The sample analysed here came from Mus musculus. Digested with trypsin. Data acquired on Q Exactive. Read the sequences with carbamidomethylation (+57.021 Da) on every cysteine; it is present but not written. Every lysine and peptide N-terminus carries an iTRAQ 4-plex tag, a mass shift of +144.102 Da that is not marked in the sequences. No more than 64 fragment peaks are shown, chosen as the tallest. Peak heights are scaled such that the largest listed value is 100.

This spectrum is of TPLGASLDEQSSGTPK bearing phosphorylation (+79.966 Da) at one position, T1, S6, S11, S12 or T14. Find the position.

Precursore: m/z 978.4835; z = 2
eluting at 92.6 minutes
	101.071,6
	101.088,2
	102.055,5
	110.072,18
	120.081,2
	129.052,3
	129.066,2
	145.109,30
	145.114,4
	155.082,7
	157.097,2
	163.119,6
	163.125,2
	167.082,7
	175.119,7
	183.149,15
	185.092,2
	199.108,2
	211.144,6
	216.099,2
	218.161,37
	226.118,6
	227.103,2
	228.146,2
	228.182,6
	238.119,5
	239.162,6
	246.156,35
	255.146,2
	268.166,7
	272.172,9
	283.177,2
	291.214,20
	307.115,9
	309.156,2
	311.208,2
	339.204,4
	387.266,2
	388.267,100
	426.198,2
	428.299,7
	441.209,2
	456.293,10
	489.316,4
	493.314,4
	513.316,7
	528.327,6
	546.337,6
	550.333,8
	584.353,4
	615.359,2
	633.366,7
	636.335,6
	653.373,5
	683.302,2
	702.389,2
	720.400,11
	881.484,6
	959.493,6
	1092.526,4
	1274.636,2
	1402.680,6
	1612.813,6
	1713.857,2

TPLGAS(ph)LDEQSSGTPK, modified at S6. The signal assigned to b1 at 246.156, b3 at 456.293 and b4 at 513.316 is compatible with S6 and not with T1. There is a fit between y6 at 720.400 and y9 at 1092.526 and S6, and none between y6 at 720.400 and y9 at 1092.526 and S11. Supporting ion data: y5 at 633.366, y6 at 720.400 and y9 at 1092.526. Fit: S6, not S12.

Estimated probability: 0.99
Fragment annotation: 291.21 y1 | 388.27 y2 | 489.32 y3 | 546.34 y4 | 633.37 y5 | 720.40 y6 | 1092.53 y9 | 246.16 b1 | 456.29 b3 | 513.32 b4 | 584.35 b5 | 528.33 y4-H2O | 615.36 y5-H2O | 702.39 y6-H2O | 959.49 y8-H2O | 1274.64 y11-H3PO4 | 1402.68 y13-H3PO4 | 1612.81 y15-H3PO4 | 653.37 b6-H3PO4 | 881.48 b8-H3PO4 | 218.16 a1 | 428.30 a3 | 129.07 int. GA | 183.15 int. PL-CO | 199.11 int. TP | 211.14 int. PL | 216.10 int. QS | 268.17 int. PLG | 339.20 int. PLGA | 101.07 Q immonium | 102.06 E immonium | 145.11 cleaved tag